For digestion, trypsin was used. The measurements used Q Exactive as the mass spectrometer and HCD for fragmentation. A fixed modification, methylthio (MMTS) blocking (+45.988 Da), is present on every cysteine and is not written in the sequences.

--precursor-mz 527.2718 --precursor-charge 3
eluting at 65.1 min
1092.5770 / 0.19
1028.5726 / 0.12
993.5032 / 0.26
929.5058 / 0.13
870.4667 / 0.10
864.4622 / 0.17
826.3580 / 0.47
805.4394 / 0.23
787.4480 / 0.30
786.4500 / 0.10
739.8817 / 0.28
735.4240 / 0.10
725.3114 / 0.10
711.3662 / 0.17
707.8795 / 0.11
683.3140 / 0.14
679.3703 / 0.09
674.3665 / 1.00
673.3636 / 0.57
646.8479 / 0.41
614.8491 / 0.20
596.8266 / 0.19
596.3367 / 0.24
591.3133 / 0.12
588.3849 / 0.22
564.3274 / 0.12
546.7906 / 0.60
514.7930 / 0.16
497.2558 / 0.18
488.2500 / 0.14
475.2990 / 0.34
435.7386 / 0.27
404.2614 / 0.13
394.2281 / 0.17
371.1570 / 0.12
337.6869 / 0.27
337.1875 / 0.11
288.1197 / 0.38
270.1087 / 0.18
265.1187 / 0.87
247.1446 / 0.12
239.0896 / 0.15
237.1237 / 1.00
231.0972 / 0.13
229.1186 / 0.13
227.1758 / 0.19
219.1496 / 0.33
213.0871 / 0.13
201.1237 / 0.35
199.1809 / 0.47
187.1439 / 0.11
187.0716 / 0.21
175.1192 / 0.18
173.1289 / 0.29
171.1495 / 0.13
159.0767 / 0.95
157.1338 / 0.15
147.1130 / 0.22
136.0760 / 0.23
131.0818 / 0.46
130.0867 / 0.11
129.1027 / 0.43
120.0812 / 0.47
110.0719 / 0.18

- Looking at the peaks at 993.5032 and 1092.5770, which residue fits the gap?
  Delta = 99.0738; match: valine (V) (residue mass 99.0684).

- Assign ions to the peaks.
  147.1130: y1 +K, 404.2614: y3 +TR, 475.2990: y4 +A, 588.3849: y5 +I, 735.4240: y6 +M[+15.9949], 864.4622: y7 +E, 993.5032: y8 +E, 497.2558: y8++, 1092.5770: y9 +V, 546.7906: y9++, 646.8479: y11++ +TV, 711.3662: y12++ +E, 739.8817: y13++ +G, 159.0767: b2 +TG, 288.1197: b3 +E, 129.1027: y1-H2O, 130.0867: y1-NH3, 929.5058: y8-CH4SO, 488.2500: y8-H2O++, 1028.5726: y9-CH4SO, 514.7930: y9-CH4SO++, 614.8491: y11-CH4SO++, 679.3703: y12-CH4SO++, 707.8795: y13-CH4SO++, 270.1087: b3-H2O, 371.1570: b4-H2O, 131.0818: a2

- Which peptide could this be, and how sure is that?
  1. TGETVVEEM[+15.9949]IATRK | firm

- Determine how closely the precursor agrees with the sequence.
  m/z calculated: 527.2714. Resulting error: +0.8 ppm.

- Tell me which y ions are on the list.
  y1, y3, y4, y5, y6, y7, y8, y9, y11, y12 and y13.

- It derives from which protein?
  PHD finger protein 3 (PHF3, Q92576), residues 304 to 317.

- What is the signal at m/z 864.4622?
  You are looking at y7 at m/z 864.4622, which corresponds to the last 7 residues (EMIATRK), charge 1+.